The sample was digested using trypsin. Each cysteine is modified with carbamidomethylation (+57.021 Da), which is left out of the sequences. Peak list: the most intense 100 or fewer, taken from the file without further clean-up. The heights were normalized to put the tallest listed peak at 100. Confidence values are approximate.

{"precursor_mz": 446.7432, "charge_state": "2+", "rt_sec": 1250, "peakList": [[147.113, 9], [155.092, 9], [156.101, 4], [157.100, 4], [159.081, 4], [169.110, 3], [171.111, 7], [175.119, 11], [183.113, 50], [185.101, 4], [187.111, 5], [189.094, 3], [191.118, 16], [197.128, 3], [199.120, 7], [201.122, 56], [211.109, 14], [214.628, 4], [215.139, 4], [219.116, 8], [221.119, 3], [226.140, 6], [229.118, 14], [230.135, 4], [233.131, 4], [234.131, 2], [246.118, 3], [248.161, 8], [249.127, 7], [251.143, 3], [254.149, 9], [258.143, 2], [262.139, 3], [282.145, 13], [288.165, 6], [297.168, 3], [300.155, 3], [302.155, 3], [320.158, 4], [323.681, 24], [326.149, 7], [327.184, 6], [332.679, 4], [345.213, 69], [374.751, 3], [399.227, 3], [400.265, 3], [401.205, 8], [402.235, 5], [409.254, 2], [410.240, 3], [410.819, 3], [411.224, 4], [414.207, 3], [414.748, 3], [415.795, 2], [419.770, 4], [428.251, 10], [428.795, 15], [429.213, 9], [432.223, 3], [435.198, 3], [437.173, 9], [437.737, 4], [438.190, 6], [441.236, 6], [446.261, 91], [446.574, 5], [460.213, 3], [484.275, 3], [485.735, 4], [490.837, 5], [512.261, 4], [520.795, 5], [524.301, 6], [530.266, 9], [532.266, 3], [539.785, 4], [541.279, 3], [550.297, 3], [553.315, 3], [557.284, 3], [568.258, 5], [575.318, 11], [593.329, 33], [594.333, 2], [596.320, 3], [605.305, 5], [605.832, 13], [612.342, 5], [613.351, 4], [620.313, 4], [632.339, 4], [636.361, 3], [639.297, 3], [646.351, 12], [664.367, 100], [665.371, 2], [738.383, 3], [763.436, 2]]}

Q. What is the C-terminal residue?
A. Lysine [K].

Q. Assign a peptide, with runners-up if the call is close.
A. EVAFTPTK
Conf.: 0.99

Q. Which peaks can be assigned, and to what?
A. [(664.367, "y6"), (345.213, "y3"), (201.122, "a2"), (593.329, "y5"), (323.681, "y6-H2O++"), (229.118, "b2"), (211.109, "b2-H2O"), (282.145, "b3-H2O"), (646.351, "y6-H2O"), (575.318, "y5-H2O"), (428.251, "y4-H2O"), (147.113, "y1"), (530.266, "b5-H2O"), (429.213, "b4-H2O"), (248.161, "y2"), (171.111, "internal VA"), (288.165, "y5-H2O++"), (320.158, "internal AFT"), (437.737, "precursor-H2O++"), (214.628, "y4-H2O++"), (297.168, "y5++"), (300.155, "b3"), (594.333, "y5 13C"), (665.371, "y6 13C"), (763.436, "y7")]

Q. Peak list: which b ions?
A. b2 and b3.